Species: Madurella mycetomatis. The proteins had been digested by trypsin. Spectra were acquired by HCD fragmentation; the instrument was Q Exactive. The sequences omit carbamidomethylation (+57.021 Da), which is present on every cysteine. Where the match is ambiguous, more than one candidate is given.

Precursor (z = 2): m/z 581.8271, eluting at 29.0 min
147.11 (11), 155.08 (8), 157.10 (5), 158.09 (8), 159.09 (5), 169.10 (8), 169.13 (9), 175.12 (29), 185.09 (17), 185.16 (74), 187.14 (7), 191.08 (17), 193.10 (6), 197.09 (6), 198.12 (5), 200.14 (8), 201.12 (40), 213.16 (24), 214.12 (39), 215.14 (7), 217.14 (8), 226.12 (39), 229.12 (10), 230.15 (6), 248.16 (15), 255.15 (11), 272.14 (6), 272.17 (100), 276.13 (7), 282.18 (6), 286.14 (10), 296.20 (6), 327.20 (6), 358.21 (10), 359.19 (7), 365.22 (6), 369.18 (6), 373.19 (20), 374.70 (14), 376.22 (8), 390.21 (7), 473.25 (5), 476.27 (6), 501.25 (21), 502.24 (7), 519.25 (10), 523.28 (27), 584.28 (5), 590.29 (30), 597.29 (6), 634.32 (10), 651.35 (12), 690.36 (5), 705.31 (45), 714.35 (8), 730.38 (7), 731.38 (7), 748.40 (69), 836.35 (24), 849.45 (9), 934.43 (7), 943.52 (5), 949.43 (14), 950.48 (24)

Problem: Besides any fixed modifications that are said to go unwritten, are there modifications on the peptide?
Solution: None to report.

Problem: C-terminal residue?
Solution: Lysine (K).

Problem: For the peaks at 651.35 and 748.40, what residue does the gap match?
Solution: Spacing 97.05 -> proline (P), residue mass 97.05.

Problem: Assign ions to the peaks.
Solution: {"y1": 147.11, "a2": 185.16, "b2": 213.16, "y2-H2O": 230.15, "y2": 248.16, "b3-H2O": 296.20, "y3-H2O": 358.21, "y3-NH3": 359.19, "internal-PQF": 373.19, "y6++": 374.70, "y3": 376.22, "internal-PQFQ": 501.25, "y4": 523.28, "y5-NH3": 634.32, "y5": 651.35, "y6-H2O": 730.38, "y6-NH3": 731.38, "y6": 748.40, "y7": 849.45, "y8": 950.48}

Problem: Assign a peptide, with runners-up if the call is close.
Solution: LVTTPQFQTK
Assignment confidence: very strong

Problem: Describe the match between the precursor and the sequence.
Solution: Error +0.2 ppm vs. calculated m/z 581.8270.